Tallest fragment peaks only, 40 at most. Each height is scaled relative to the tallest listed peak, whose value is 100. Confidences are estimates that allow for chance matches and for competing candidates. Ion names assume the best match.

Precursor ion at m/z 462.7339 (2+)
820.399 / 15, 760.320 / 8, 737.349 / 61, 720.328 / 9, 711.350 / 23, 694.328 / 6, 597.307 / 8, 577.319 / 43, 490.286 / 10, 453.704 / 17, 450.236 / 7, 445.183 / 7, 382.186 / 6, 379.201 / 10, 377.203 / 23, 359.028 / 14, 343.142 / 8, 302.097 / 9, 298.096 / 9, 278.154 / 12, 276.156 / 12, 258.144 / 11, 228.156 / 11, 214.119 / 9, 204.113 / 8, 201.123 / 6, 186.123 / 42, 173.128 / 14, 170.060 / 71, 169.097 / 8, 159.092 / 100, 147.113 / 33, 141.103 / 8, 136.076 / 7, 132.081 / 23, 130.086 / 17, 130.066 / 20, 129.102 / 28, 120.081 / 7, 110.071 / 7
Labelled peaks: 120.081 immonium F, 129.102 y1-H2O, 130.086 y1-NH3, 147.113 y1, 186.123 a2, 214.119 b2, 278.154 y2, 379.201 y3, 450.236 y4, 597.307 y5, 694.328 y6-NH3, 711.350 y6
Candidate sequences:
  NVNFATMK [99%]
Monoisotopic mass: 923.4535 Da
Cleavages seen: 6 of 7
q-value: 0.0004
Protein: A-kinase anchoring protein 3 (AKAP3, A0A3Q2HIA1)
Position in protein: 427-434
Species: Equus caballus
Precursor neutral mass: 923.453 Da
Another precursor seems to contribute: WC[Carbamidomethyl]SLTEK, 2+, precursor 462.22. Ions: 276.156 y2, 377.203 y3, 490.286 y4, 577.319 y5, 737.349 y6

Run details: Source species: Equus caballus. Sample conditions: material: seminal plasma. Peptides were produced with trypsin as the protease. Which instrument and fragmentation? Q Exactive HF and HCD.